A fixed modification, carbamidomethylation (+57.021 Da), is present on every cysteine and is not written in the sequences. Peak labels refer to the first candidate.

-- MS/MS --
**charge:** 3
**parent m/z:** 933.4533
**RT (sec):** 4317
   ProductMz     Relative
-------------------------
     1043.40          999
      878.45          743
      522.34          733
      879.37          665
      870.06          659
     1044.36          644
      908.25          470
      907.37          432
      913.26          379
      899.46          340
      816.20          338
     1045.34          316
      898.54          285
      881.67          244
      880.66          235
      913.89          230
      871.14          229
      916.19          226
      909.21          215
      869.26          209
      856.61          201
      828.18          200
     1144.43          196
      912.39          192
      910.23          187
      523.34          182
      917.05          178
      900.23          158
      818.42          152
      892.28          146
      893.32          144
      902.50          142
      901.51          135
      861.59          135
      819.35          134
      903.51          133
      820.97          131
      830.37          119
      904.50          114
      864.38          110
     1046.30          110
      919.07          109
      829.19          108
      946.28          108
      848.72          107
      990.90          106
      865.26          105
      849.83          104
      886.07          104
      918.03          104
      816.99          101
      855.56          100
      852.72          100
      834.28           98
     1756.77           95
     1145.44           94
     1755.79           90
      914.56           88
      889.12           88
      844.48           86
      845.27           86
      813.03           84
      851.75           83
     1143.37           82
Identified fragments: y8 (946.28) | y9 +P (1043.40) | y9^2 (522.34) | y10 +T (1144.43) | y15^2 (892.28) | y17^2 +PT (990.90) | b7 (818.42) | b14^2 (828.18) | b15 +T (1755.79) | b15^2 (878.45) | b8-NH3 (898.54) | y9+i (1044.36) | y10+i (1145.44) | b15+i (1756.77)
Possible peptides:
#1 IGRYNLTPTIFFCATPPDDGNLCR [strong]
Cleavages seen: 5 of 23
Neutral mass: 2797.338 Da
Residues the ladder does not order: I1-T7, P8-T9, I10-A14, P17-R24

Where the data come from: The protein sample was treated with trypsin for digestion. Acquired with CID fragmentation. Fragments were measured at unit resolution, so match them within 0.5 m/z.